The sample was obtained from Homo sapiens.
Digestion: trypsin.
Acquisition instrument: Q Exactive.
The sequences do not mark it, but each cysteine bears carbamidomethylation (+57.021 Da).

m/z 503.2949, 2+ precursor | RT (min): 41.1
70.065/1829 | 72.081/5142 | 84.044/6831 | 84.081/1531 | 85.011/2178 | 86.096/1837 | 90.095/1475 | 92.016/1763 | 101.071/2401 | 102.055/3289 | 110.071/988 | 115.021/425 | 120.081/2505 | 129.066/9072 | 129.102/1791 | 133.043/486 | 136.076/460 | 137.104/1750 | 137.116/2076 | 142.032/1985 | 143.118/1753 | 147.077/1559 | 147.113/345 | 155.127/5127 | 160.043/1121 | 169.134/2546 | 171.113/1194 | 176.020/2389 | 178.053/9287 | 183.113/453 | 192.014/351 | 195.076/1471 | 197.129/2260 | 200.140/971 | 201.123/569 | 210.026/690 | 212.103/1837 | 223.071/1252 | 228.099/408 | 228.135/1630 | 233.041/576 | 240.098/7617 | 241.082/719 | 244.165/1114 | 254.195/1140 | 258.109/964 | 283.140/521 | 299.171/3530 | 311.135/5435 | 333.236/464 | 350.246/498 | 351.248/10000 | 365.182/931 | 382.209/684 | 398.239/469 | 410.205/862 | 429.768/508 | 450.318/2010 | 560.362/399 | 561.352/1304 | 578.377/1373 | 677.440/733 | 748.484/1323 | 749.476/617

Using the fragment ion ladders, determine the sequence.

Neutral mass 1004.575 Da (precursor m/z 503.2949, 2+).

y-ion ladder, read starting at the C-terminus, from H2O plus a proton (19.018):
y1 155.127: +136.109 = K(+8.01)
y2 254.195: +99.068 = V
y3 351.248: +97.053 = P
y4 450.318: +99.070 = V
y5 578.377: +128.059 = Q
y6 677.440: +99.063 = V
y7 748.484: +71.044 = A
Subtract the last y ion from the whole peptide (MH+): 257.10 = possibly A + W, or C(+57.02) + P, or E + Q

From these steps alone: <gap 257.10>AVQVPVK(+8).

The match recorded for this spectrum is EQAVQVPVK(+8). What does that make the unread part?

257.10 Da is EQ, whose residues add up to 257.101.
Total: 1004.575 Da calculated, 1004.575 Da from the precursor.

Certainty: 0.99
Matched peaks: 155.127 [y(1) +K(+8)], 254.195 [y(2) +V], 351.248 [y(3) +P], 450.318 [y(4) +V], 578.377 [y(5) +Q], 677.440 [y(6) +V], 748.484 [y(7) +A], 258.109 [b(2) +EQ], 137.116 [y(1)-H2O], 333.236 [y(3)-H2O], 561.352 [y(5)-NH3], 240.098 [b(2)-H2O], 241.082 [b(2)-NH3], 311.135 [b(3)-H2O], 410.205 [b(4)-H2O], 102.055 [a(1)], 299.171 [int QAV], 398.239 [int AVQV], 70.065 [imm P], 72.081 [imm V], 84.044 [imm E-H2O], 101.071 [imm Q]